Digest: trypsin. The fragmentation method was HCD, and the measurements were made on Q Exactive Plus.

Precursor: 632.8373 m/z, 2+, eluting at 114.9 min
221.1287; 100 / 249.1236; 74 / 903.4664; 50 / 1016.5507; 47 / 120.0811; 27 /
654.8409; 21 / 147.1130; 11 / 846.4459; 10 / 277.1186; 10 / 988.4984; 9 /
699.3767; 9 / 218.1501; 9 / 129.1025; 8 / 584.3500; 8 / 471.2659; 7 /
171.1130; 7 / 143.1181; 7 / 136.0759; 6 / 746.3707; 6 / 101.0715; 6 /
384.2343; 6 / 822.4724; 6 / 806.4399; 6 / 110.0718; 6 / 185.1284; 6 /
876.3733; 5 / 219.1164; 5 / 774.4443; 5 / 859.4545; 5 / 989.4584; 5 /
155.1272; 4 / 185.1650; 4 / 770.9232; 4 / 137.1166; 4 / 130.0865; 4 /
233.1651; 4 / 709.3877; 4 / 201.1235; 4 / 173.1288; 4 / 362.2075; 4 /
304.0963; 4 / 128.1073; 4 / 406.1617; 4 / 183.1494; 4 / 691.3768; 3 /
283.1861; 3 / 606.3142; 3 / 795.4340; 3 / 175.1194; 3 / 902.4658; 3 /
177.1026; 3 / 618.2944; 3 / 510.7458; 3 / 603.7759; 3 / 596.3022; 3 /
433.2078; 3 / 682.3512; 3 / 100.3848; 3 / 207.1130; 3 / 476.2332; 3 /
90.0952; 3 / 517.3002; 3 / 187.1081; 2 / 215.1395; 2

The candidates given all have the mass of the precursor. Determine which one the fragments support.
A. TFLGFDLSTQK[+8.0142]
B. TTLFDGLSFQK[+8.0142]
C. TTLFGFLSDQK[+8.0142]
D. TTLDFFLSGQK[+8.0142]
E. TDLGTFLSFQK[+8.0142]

It's A: TFLGFDLSTQK[+8.0142]. Per candidate, the matched b and y ions number 11 for A, 2 for B, 2 for C, 2 for D and 2 for E.

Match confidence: very strong, 99%
Labelled peaks: 101.0715 -> imm(Q), 120.0811 -> imm(F), 137.1166 -> y1-H2O, 143.1181 -> int LG-CO, 155.1272 -> y1, 171.1130 -> int LG, 173.1288 -> int LS-CO, 201.1235 -> int LS, 221.1287 -> a2, 249.1236 -> b2, 283.1861 -> y2, 362.2075 -> b3, 384.2343 -> y3, 433.2078 -> int LGFD, 471.2659 -> y4, 584.3500 -> y5, 682.3512 -> y6-NH3, 699.3767 -> y6, 846.4459 -> y7, 903.4664 -> y8, 1016.5507 -> y9